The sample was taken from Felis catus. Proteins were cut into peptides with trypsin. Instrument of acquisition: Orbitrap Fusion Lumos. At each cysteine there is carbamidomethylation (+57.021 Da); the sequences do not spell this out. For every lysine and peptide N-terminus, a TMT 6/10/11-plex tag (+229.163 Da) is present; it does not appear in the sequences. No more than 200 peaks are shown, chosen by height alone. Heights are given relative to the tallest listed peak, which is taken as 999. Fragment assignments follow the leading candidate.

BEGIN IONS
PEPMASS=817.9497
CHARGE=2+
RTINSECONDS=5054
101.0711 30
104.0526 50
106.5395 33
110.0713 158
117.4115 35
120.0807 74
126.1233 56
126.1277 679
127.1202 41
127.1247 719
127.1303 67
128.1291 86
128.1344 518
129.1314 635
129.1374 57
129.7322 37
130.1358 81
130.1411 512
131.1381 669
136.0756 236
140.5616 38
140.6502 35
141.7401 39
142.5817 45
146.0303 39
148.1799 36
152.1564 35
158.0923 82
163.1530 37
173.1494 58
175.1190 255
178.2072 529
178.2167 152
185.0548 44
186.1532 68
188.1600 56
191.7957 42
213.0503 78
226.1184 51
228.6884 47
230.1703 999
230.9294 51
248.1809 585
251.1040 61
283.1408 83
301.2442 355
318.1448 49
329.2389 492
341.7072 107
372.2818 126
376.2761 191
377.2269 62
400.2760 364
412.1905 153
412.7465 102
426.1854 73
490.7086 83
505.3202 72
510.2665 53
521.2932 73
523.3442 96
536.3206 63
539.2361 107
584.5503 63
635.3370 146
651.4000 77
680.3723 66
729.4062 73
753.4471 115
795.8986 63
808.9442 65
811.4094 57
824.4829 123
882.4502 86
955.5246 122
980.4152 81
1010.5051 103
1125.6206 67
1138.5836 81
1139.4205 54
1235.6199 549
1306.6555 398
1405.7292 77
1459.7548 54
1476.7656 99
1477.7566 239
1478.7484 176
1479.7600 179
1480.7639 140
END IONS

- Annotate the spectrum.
  immonium Q (101.0711) | immonium M (104.0526) | immonium F (120.0807) | tag reporter (126.1233) | tag reporter (126.1277) | tag reporter (127.1202) | tag reporter (127.1247) | tag reporter (127.1303) | tag reporter (128.1291) | tag reporter (128.1344) | tag reporter (129.1314) | tag reporter (129.1374) | tag reporter (130.1358) | tag reporter (130.1411) | tag reporter (131.1381) | y1-NH3 (158.0923) | y1 (175.1190) | tag ion (230.1703) | int(PQG) (283.1408) | a1 (301.2442) | b1 (329.2389) | a2 (372.2818) | b2 (400.2760) | y4 (510.2665) | y6 (680.3723) | b6 (753.4471) | precursor-H2O^2 (808.9442) | y7 (811.4094) | b7 (824.4829) | y8 (882.4502) | b8 (955.5246) | y10 (1010.5051) | b10 (1125.6206) | y12 (1235.6199) | y13 (1306.6555)

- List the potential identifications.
  * VAPQGAAMAVSTFR, probability 99%